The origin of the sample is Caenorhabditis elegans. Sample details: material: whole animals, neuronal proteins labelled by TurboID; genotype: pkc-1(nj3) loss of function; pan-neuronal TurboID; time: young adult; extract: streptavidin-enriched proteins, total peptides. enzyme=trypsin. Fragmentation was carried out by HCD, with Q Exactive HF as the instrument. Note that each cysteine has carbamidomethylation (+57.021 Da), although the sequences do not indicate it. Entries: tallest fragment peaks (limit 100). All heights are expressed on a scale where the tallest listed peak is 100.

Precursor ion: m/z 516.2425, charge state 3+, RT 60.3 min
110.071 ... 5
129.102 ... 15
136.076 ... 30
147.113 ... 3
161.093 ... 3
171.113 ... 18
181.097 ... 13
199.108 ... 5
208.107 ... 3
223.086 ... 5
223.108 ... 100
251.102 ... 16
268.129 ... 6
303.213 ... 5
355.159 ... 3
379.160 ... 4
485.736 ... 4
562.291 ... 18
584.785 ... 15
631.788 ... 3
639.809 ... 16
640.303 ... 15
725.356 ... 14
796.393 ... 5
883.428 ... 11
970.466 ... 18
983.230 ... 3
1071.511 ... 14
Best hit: SYQPTSSAYSGDRK
P(correct): 99%
Formula: C65H99N19O25; Theoretical neutral mass: 1545.7059 Da; Precursor mass error: -0.2 ppm; Matched intensity: 92%; Cleavages seen: 10 of 13; Organism: Caenorhabditis elegans; Precursor neutral mass: 1545.706 Da; Order not shown by the fragments: S1-Y2, S10-D12
Peak assignments:
ion	m/z
y(1)	147.113
y(2)	303.213
y(5)	562.291
y(6)	725.356
y(7)	796.393
y(8)	883.428
y(9)	970.466
y(9)^2+	485.736
y(10)	1071.511
y(11)^2+	584.785
b(2)	251.102
b(3)	379.160
y(1)-H2O	129.102
y(12)-H2O^2+	639.809
y(12)-NH3^2+	640.303
a(2)	223.108
internal-PT-CO	171.113
internal-PT-H2O	181.097
internal-PT	199.108
imm Y	136.076